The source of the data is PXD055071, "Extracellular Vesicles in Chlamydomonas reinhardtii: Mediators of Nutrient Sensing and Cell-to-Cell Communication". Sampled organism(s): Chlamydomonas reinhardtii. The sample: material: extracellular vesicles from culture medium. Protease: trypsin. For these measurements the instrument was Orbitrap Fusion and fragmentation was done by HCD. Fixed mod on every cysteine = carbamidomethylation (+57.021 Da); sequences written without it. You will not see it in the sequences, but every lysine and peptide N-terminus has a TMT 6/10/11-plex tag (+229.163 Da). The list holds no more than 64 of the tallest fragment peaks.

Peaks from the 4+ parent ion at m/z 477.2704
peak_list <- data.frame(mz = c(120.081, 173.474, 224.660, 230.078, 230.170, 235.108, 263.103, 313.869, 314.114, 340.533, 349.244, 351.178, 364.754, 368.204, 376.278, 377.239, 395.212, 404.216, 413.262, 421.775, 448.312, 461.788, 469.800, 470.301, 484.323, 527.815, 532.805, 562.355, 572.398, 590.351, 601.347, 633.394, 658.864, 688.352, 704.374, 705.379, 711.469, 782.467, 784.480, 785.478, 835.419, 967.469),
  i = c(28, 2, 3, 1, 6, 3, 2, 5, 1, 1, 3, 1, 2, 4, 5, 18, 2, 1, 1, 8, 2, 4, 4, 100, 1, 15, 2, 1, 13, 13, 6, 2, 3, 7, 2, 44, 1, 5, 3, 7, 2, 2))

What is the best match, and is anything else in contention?
FVNDFDPNRPVK (99%)

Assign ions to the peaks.
120.081 imm F
230.078 int(ND)
230.170 whole tag
235.108 int(DF-CO)
263.103 int(DF)
313.869 y6^3
349.244 a1
364.754 y4^2
368.204 int(PNR)
376.278 y1
377.239 b1
413.262 y5-NH3^2
421.775 y5^2
448.312 a2
461.788 y6-NH3^2
470.301 y6^2
527.815 y7^2
562.355 a3
572.398 y3
590.351 b3
601.347 y8^2
658.864 y9^2
688.352 b4-NH3
705.379 b4
711.469 y4-NH3
835.419 b5-NH3
967.469 b6

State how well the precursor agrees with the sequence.
Using the theoretical m/z of 477.2701, one obtains an error of +0.6 ppm.

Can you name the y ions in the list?
y1, y3, y4, y5, y6, y7, y8 and y9.